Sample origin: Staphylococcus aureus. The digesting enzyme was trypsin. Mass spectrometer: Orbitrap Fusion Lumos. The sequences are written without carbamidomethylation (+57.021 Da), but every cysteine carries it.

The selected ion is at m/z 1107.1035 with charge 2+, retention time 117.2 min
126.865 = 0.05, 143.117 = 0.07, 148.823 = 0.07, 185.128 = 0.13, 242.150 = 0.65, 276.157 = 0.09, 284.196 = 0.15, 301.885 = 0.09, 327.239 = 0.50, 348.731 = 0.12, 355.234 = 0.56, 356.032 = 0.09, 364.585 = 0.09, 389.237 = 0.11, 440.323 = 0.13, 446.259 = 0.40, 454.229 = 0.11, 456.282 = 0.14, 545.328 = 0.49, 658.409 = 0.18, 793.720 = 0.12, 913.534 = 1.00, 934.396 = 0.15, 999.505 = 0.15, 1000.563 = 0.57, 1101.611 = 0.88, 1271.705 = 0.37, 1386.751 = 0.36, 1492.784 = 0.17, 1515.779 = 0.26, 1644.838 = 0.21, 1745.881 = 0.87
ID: ALGLITEEN[Deamidated]GITSPSAIVGLEK
Confidence: 0.99
Modified residues: deamidation on N9
Theoretical neutral mass: 2212.1838 Da
Error: +3.9 ppm
Matched intensity: 85%
Bonds covered: 17 of 21
From protein: Pyruvate kinase (pyk, Q99TG5)
Position in protein: 526-547
Stretches of unproven order: A1-L2, P14-A16, E21-K22
Annotation: 185.13 b2; 242.15 b3; 276.16 y2; 284.20 internal-LGL; 327.24 a4; 355.23 b4; 389.24 y3; 446.26 y4; 545.33 y5; 658.41 y6; 913.53 y9; 999.51 b10; 1000.56 y10; 1101.61 y11; 1271.71 y13; 1386.75 y14; 1515.78 y15; 1644.84 y16; 1745.88 y17